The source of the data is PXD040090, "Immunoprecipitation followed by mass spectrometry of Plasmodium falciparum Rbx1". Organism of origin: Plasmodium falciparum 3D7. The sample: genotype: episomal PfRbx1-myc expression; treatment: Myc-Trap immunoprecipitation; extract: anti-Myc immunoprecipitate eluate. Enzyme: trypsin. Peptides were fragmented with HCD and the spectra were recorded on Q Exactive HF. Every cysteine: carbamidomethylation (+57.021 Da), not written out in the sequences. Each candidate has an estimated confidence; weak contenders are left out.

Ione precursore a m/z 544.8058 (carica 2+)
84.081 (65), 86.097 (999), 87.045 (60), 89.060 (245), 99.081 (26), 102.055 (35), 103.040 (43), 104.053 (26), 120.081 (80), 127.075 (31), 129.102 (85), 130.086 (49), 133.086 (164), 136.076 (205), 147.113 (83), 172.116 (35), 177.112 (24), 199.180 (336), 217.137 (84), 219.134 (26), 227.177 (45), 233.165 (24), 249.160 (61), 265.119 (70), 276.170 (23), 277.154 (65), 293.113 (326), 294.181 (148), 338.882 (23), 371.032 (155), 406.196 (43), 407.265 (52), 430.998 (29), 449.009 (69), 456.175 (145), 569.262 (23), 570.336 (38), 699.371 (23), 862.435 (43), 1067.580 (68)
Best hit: LIYEYLFK
P(correct): 0.99
Not ruled out: none in contention
Modified residues: none | Molecular formula: C56H81N9O13 | Monoisotopic mass: 1087.5954 Da | Precursor mass error: +1.5 ppm | Intensity explained: 71% | Bonds covered: 5 of 7 | Source protein: 40S ribosomal protein S10, putative (PF3D7_0719700, Q8IBQ5) | Protein positions: 21-28 | Neutral mass: 1087.597 Da | Residues the ladder does not order: E4-Y5
Identified fragments:
K-NH3 immonium 84.08
L/I immonium 86.10
E immonium 102.06
F immonium 120.08
y1-H2O 129.10
y1-NH3 130.09
Y immonium 136.08
y1 147.11
a2 199.18
b2 227.18
internal-YE-CO 265.12
y2-H2O 276.17
y2-NH3 277.15
internal-YE 293.11
y2 294.18
internal-IYE 406.20
y3 407.27
internal-YEY 456.18
internal-IYEY 569.26
y5 699.37
y6 862.44